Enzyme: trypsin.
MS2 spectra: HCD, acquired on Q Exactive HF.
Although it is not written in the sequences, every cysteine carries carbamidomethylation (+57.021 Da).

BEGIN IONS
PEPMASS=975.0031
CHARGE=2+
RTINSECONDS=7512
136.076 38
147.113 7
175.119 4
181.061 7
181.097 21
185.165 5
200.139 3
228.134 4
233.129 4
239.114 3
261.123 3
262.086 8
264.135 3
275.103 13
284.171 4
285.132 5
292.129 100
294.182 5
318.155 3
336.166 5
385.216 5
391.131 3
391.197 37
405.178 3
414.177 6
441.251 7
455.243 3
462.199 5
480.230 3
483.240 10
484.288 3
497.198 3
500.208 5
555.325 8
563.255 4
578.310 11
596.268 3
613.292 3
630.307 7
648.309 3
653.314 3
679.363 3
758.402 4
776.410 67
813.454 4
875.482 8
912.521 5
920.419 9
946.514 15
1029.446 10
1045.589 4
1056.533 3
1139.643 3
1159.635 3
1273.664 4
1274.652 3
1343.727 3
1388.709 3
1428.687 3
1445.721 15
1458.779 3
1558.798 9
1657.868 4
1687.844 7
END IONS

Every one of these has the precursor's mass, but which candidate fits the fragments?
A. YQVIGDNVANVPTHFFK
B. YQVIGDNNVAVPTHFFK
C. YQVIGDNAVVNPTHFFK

YQVIGDNNVAVPTHFFK, option B. Ion matches (b and y): 15 for A, 17 for B and 14 for C.

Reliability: confident
Fragment assignments:
292.129: b2
776.410: y6
136.076: immonium Y
391.197: b3
946.514: y8
1445.721: y13
275.103: b2-NH3
578.310: y4
1558.798: y14
875.482: y7
630.307: int PTHFF
441.251: y3
147.113: y1
336.166: int PTH
294.182: y2
758.402: y6-H2O
1045.589: y9
1273.664: y11
1657.868: y15
228.134: int QV
679.363: y5
1159.635: y10
1388.709: y12
264.135: a2
318.155: int PTH-H2O
1428.687: y13-NH3
200.139: int QV-CO
239.114: int TH